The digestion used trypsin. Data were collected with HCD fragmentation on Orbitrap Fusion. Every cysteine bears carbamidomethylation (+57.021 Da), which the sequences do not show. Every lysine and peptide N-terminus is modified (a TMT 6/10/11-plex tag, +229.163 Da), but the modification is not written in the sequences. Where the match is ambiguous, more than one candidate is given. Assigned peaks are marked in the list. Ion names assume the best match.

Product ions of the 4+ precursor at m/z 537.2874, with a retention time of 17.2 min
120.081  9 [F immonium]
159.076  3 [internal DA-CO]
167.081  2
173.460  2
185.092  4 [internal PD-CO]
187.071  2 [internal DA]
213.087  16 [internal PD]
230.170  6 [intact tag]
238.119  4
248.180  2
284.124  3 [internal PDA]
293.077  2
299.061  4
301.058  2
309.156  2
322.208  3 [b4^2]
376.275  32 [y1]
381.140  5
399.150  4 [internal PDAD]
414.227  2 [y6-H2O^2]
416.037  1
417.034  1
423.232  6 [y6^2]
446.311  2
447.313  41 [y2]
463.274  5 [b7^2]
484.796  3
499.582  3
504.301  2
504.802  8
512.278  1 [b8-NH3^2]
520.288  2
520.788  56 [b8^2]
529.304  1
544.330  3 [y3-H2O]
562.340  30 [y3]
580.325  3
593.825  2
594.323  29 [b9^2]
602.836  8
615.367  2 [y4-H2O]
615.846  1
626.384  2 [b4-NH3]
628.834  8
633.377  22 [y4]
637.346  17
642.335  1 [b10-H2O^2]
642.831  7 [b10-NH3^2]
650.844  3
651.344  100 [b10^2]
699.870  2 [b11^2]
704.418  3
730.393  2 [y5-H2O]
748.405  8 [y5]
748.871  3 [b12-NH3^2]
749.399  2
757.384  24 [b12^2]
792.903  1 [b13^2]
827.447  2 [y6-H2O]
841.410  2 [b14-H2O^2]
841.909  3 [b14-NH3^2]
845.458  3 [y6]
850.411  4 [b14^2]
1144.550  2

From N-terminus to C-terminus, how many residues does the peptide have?
Residue count: 16.

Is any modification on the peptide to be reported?
No.

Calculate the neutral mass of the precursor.
2145.120 Da, where the mass equals 4 times (m/z − 1.00728).

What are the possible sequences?
GTVRPANDFNPDADAK
Confidence: very strong

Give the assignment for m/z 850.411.
Ion b14^2 is the peak at m/z 850.411: the first 14 residues (GTVRPANDFNPDAD), charge 2+.